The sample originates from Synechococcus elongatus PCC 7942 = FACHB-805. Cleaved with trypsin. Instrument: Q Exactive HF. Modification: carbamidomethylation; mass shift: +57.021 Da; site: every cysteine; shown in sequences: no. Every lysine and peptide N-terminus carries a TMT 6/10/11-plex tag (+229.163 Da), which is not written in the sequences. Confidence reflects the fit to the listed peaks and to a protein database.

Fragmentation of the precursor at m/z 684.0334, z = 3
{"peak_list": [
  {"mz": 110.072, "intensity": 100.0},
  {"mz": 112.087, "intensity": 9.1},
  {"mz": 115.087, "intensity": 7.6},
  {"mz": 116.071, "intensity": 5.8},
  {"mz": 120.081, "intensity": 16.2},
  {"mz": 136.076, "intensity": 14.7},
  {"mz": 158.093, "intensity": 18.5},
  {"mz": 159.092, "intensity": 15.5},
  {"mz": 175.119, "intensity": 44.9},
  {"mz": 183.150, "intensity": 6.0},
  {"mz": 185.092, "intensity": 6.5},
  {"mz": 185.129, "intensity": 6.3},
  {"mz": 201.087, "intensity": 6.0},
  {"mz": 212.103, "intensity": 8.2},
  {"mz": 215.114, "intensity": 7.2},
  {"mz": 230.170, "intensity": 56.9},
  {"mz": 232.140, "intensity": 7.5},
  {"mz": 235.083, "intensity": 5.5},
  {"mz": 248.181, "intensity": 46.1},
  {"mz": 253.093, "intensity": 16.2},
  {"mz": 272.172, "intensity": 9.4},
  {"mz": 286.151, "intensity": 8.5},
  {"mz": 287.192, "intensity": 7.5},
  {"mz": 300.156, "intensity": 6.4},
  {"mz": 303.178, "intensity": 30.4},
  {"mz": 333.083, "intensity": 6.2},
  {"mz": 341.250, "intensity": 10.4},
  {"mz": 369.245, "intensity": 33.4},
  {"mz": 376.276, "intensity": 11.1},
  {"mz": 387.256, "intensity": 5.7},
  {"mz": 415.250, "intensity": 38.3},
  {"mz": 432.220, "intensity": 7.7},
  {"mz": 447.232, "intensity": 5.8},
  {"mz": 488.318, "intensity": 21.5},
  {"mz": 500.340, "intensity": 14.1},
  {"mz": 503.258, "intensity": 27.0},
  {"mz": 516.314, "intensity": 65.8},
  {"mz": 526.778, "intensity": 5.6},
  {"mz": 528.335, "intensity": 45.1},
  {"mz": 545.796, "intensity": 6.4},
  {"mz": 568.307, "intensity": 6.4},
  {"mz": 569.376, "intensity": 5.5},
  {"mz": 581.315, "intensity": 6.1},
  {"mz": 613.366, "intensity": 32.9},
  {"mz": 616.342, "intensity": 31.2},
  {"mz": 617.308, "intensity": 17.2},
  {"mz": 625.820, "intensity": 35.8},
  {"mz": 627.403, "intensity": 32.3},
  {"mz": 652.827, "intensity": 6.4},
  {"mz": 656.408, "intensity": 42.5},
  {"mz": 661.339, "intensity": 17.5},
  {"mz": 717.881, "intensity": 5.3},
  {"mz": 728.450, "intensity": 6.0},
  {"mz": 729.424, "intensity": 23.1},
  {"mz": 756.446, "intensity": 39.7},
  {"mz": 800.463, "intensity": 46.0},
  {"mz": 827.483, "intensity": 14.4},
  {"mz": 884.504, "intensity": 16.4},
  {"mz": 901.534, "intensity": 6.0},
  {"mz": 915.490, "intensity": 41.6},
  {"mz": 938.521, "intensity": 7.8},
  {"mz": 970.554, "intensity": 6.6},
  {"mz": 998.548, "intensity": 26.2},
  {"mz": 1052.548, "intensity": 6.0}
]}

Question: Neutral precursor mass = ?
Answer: 2049.078 Da, i.e. (m/z − 1.00728) × 3.

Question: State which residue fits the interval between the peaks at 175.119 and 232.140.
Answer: Here the gap is 57.021, a match for glycine (G) with its residue mass of 57.021.

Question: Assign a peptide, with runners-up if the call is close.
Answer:
1) GQIVEAGNHDALLAEAGR - confident

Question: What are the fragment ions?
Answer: 175.119 is y_1, 232.140 is y_2, 303.178 is y_3, 432.220 is y_4, 503.258 is y_5, 616.342 is y_6, 729.424 is y_7, 800.463 is y_8, 915.490 is y_9, 1052.548 is y_10, 526.778 is y_10++, 287.192 is b_1, 415.250 is b_2, 528.335 is b_3, 627.403 is b_4, 756.446 is b_5, 827.483 is b_6, 884.504 is b_7, 998.548 is b_8, 568.307 is b_9++, 625.820 is b_10++, 661.339 is b_11++, 717.881 is b_12++, 158.093 is y_1-NH3, 215.114 is y_2-NH3, 286.151 is y_3-NH3, 617.308 is b_10-NH3++, 652.827 is b_11-NH3++, 387.256 is a_2, 500.340 is a_3, 728.450 is a_5, 970.554 is a_8, 185.129 is internal-AL, 201.087 is internal-EA, 253.093 is internal-HD, 300.156 is internal-VEA, 110.072 is imm H, 112.087 is imm R-NH3, 230.170 is whole tag

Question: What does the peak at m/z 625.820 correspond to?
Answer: Peak at m/z 625.820, assigned b_10++: the first 10 residues (GQIVEAGNHD), charge 2+.

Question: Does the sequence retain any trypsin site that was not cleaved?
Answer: The peptide contains none.